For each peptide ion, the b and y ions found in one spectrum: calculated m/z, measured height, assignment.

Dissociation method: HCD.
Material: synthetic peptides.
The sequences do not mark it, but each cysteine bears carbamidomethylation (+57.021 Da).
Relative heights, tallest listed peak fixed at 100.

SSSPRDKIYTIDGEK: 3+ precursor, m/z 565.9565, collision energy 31
mass=147.113, height=27 y1
mass=175.071, height=27 b2
mass=276.155, height=4 y2
mass=333.177, height=54 y3
mass=379.693, height=5 b7^2
mass=413.203, height=5 y7^2
mass=436.235, height=54 b8^2
mass=448.204, height=29 y4
mass=469.745, height=2 y8^2
mass=515.257, height=2 b5
mass=517.767, height=16 b9^2
mass=533.793, height=4 y9^2
mass=561.288, height=39 y5
mass=568.291, height=5 b10^2
mass=624.833, height=2 b11^2
mass=630.284, height=12 b6
mass=662.336, height=84 y6
mass=669.357, height=2 y11^2
mass=682.346, height=18 b12^2
mass=710.857, height=2 b13^2
mass=717.883, height=43 y12^2
mass=758.379, height=71 b7
mass=761.399, height=68 y13^2
mass=775.378, height=9 b14^2
mass=804.915, height=27 y14^2
mass=825.399, height=100 y7
mass=871.463, height=20 b8
mass=938.483, height=9 y8
mass=1034.526, height=5 b9

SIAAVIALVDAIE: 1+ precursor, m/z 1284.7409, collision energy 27
mass=343.198, height=20 b4
mass=442.266, height=41 b5
mass=555.350, height=47 b6
mass=626.387, height=100 b7
mass=739.471, height=57 b8
mass=838.540, height=38 b9
mass=953.567, height=46 b10
mass=1024.604, height=34 b11
mass=1137.688, height=43 b12

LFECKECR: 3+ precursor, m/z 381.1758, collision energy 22
mass=261.160, height=5 b2
mass=335.150, height=4 y2
mass=376.663, height=16 y5^2
mass=441.184, height=33 y6^2
mass=464.192, height=4 y3
mass=514.718, height=100 y7^2
mass=592.287, height=4 y4
mass=752.318, height=4 y5

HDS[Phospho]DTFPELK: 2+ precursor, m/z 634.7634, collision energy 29
mass=147.113, height=55 y1
mass=253.093, height=65 b2
mass=260.197, height=93 y2
mass=389.239, height=9 y3
mass=420.091, height=8 b3
mass=486.292, height=100 y4
mass=505.169, height=4 b8^2
mass=535.118, height=22 b4
mass=633.361, height=16 y5
mass=636.166, height=13 b5
mass=734.408, height=24 y6
mass=783.234, height=53 b6
mass=849.435, height=14 y7
mass=1009.330, height=64 b8
mass=1016.434, height=12 y8
mass=1122.414, height=16 b9
mass=1131.461, height=15 y9

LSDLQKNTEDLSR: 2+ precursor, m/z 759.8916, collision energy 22
mass=175.119, height=6 y1
mass=262.151, height=5 y2
mass=316.150, height=25 b3
mass=375.235, height=83 y3
mass=429.234, height=21 b4
mass=490.262, height=24 y4
mass=515.264, height=100 b9^2
mass=557.293, height=41 b5
mass=602.320, height=73 y10^2
mass=619.305, height=7 y5
mass=659.833, height=61 y11^2
mass=685.388, height=21 b6
mass=703.350, height=38 y12^2
mass=720.352, height=11 y6
mass=799.431, height=8 b7
mass=834.395, height=83 y7
mass=962.490, height=50 y8
mass=1029.521, height=21 b9
mass=1090.549, height=30 y9
mass=1144.548, height=62 b10

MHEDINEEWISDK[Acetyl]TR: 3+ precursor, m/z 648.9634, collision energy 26
mass=175.119, height=2 y1
mass=269.107, height=3 b2
mass=276.167, height=4 y2
mass=324.669, height=3 y5^2
mass=381.211, height=5 y6^2
mass=398.149, height=2 b3
mass=435.177, height=3 b7^2
mass=446.272, height=7 y3
mass=474.251, height=4 y7^2
mass=499.698, height=3 b8^2
mass=513.176, height=3 b4
mass=561.299, height=14 y4
mass=592.737, height=9 b9^2
mass=626.260, height=7 b5
mass=648.331, height=100 y5
mass=740.303, height=8 b6
mass=761.415, height=35 y6
mass=869.346, height=12 b7
mass=947.495, height=18 y7
mass=998.388, height=43 b8
mass=1076.537, height=2 y8
mass=1184.468, height=21 b9
mass=1297.552, height=1 b10

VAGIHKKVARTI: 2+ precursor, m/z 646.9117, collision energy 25
mass=228.134, height=13 b3
mass=460.288, height=18 y4
mass=476.806, height=100 y8^2
mass=478.277, height=40 b5
mass=530.841, height=39 b10^2
mass=533.348, height=14 y9^2
mass=559.356, height=21 y5
mass=561.859, height=50 y10^2
mass=581.364, height=21 b11^2
mass=597.378, height=31 y11^2
mass=606.372, height=38 b6
mass=687.451, height=72 y6
mass=734.467, height=17 b7
mass=815.546, height=50 y7
mass=833.536, height=13 b8
mass=952.605, height=28 y8

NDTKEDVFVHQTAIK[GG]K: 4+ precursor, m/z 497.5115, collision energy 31
mass=147.113, height=20 y1
mass=230.077, height=11 b2
mass=230.114, height=2 b4^2
mass=251.671, height=2 y3^2
mass=331.125, height=2 b3
mass=352.148, height=3 b6^2
mass=389.251, height=38 y2
mass=395.896, height=3 y9^3
mass=401.743, height=2 y6^2
mass=428.919, height=2 y10^3
mass=470.272, height=60 y7^2
mass=502.335, height=24 y3
mass=510.275, height=2 y12^3
mass=519.806, height=38 y8^2
mass=552.974, height=19 y13^3
mass=573.372, height=14 y4
mass=586.656, height=33 y14^3
mass=593.341, height=100 y9^2
mass=624.999, height=41 y15^3
mass=642.875, height=17 y10^2
mass=674.420, height=23 y5
mass=700.388, height=30 y11^2
mass=703.289, height=15 b6
mass=764.910, height=33 y12^2
mass=802.478, height=20 y6
mass=828.957, height=4 y13^2
mass=939.537, height=9 y7

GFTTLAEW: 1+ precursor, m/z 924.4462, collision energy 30
mass=205.097, height=100 y1
mass=306.145, height=56 b3
mass=334.140, height=16 y2
mass=405.177, height=18 y3
mass=407.193, height=22 b4
mass=520.277, height=22 b5
mass=591.314, height=26 b6
mass=619.309, height=20 y5

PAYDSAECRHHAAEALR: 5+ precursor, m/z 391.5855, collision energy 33
mass=144.605, height=2 y2^2
mass=169.097, height=90 b2
mass=175.119, height=100 y1
mass=288.203, height=74 y2
mass=332.160, height=38 b3
mass=359.240, height=51 y3
mass=384.212, height=18 y7^2
mass=407.540, height=8 y10^3
mass=442.188, height=11 b11^3
mass=447.187, height=42 b4
mass=450.555, height=8 y11^3
mass=465.867, height=3 b12^3
mass=474.234, height=21 y12^3
mass=488.283, height=24 y4
mass=503.244, height=4 y13^3
mass=525.719, height=2 b9^2
mass=534.219, height=12 b5
mass=556.239, height=3 b15^3
mass=559.320, height=50 y5
mass=594.249, height=15 b10^2
mass=605.257, height=9 b6
mass=610.807, height=11 y10^2
mass=630.357, height=50 y6
mass=675.328, height=7 y11^2
mass=767.416, height=8 y7

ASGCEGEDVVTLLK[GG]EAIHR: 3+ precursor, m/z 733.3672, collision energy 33
mass=159.076, height=25 b2
mass=175.119, height=31 y1
mass=216.098, height=5 b3
mass=312.178, height=29 y2
mass=376.129, height=5 b4
mass=425.262, height=25 y3
mass=434.243, height=6 y6^2
mass=490.785, height=14 y7^2
mass=496.299, height=27 y4
mass=505.171, height=5 b5
mass=547.327, height=6 y8^2
mass=597.851, height=22 y9^2
mass=625.342, height=37 y5
mass=647.385, height=20 y10^2
mass=696.920, height=13 y11^2
mass=754.433, height=25 y12^2
mass=818.954, height=22 y13^2
mass=847.465, height=100 y14^2
mass=867.480, height=61 y6
mass=911.987, height=58 y15^2
mass=980.564, height=66 y7
mass=992.002, height=9 y16^2
mass=1020.513, height=23 y17^2
mass=1093.648, height=31 y8
mass=1194.695, height=74 y9
mass=1293.764, height=32 y10
mass=1392.832, height=6 y11

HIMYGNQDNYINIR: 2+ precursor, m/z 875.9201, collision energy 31
mass=175.119, height=11 y1
mass=251.150, height=81 b2
mass=288.203, height=3 y2
mass=382.191, height=15 b3
mass=402.246, height=9 y3
mass=515.330, height=6 y4
mass=545.254, height=6 b4
mass=678.393, height=5 y5
mass=716.318, height=2 b6
mass=792.436, height=32 y6
mass=844.377, height=3 b7
mass=907.463, height=10 y7
mass=959.404, height=4 b8
mass=1035.522, height=9 y8
mass=1073.447, height=2 b9
mass=1149.565, height=8 y9
mass=1206.586, height=38 y10
mass=1236.510, height=3 b10
mass=1369.650, height=42 y11
mass=1500.690, height=100 y12
mass=1613.774, height=12 y13